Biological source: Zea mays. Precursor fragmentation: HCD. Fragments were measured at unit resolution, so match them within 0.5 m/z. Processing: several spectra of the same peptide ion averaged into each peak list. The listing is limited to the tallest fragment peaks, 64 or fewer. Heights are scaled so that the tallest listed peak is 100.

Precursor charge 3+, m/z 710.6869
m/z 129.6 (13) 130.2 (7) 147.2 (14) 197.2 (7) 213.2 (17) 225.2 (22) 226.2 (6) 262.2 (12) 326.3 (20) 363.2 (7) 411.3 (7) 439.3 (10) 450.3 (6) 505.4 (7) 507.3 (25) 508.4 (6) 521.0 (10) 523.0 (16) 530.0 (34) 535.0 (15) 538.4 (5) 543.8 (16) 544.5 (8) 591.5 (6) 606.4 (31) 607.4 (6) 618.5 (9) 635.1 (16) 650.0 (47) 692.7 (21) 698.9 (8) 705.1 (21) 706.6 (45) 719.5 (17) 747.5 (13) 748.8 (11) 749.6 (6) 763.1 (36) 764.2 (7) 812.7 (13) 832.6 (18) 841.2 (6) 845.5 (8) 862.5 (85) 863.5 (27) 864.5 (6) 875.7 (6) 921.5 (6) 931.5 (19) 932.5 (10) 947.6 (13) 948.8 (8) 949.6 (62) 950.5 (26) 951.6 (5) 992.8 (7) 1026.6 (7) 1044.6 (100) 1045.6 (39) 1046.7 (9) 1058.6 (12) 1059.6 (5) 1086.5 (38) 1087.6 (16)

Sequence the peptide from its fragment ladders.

Precursor at m/z 710.6869 and 3+, hence neutral mass 2129.039 Da.

y ions read from the C-terminal end; the starting point is water plus a proton (19.018):
y1 147.2: +128.2 = K/Q
y2 262.2: +115.0 = D
y3 363.2: +101.0 = T
y4 450.3: +87.1 = S
y5 507.3: +57.0 = G
y6 606.4: +99.1 = V
y7 719.5: +113.1 = L/I
y8 832.6: +113.1 = L/I
y9 947.6: +115.0 = D
y10 1044.6: +97.0 = P
Delta (MH+ - last y): 1085.4 = residues not identified by this step

b ions read from the N-terminal end; the starting point is a proton (1.007):
b? 505.4: +504.4 = residues not identified by this step
b? 618.5: +113.1 = L/I
b? 747.5: +129.0 = E
b? 862.5: +115.0 = D
b? 949.6: +87.1 = S
b? 1086.5: +136.9 = H

Result: <504.4>LEDSHPDLLVGSTD(K/Q), incomplete where a mass is shown. L stands for leucine or isoleucine, which have the same mass.

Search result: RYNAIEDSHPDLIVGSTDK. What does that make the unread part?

The gap of 504.4 is RYNA, calculated 504.244.
Peptide mass: 2129.039 Da (calculated).

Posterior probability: 99%
What each peak is:
147.2  y1
262.2  y2
363.2  y3
450.3  y4
507.3  y5
606.4  y6
719.5  y7
832.6  y8
947.6  y9
1044.6  y10
523.0  y10++
591.5  y11++
635.1  y12++
692.7  y13++
505.4  b4
618.5  b5
747.5  b6
862.5  b7
949.6  b8
1086.5  b9
543.8  b9++
650.0  b11++
706.6  b12++
763.1  b13++
812.7  b14++
841.2  b15++
992.8  b18++
130.2  y1-NH3
1026.6  y10-H2O
845.5  b7-NH3
931.5  b8-H2O
535.0  b9-H2O++
921.5  a8
705.1  p-H2O+++
508.4  y5 isotope
607.4  y6 isotope
863.5  b7 isotope
948.8  y9 isotope
950.5  b8 isotope
1045.6  y10 isotope
1087.6  b9 isotope